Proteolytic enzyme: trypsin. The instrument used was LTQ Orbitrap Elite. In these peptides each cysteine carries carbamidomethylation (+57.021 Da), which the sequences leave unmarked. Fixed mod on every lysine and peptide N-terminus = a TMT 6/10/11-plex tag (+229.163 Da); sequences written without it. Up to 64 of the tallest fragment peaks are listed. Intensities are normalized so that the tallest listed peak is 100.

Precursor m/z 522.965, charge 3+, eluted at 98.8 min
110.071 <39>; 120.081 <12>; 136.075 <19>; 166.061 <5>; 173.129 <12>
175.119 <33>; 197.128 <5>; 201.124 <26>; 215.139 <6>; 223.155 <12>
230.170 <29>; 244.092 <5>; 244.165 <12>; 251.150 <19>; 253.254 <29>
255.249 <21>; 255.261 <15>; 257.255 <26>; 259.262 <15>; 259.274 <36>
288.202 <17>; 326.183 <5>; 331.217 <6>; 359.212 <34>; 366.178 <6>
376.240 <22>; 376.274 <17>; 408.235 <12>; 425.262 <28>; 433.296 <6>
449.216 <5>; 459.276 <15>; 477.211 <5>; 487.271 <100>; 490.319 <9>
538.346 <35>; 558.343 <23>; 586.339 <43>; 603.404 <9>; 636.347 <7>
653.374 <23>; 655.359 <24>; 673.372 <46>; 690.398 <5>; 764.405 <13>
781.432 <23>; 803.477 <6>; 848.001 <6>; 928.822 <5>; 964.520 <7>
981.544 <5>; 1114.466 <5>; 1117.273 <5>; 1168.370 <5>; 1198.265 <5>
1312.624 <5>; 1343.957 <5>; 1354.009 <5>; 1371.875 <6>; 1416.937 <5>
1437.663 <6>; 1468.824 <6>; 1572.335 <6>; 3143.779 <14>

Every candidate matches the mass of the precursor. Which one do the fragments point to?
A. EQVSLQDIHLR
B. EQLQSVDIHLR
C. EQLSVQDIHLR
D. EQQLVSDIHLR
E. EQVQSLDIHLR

The answer is EQVSLQDIHLR, option A. Tally of matched b and y ions: 11 for A, 7 for B, 8 for C, 7 for D and 9 for E.

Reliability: 99%
Interpreted peaks:
ion	m/z
y1	175.119
y2	288.202
y3	425.262
y4	538.346
y5	653.374
y6	781.432
y8	981.544
b1	359.212
b2	487.271
b3	586.339
b4	673.372
y3-NH3	408.235
y5-NH3	636.347
y6-NH3	764.405
y8-NH3	964.520
b4-H2O	655.359
a1	331.217
a2	459.276
a3	558.343
internal SL-CO	173.129
internal SL	201.124
internal IH-CO	223.155
internal QD	244.092
internal IH	251.150
internal DIH	366.178
imm H	110.071
cleaved tag	230.170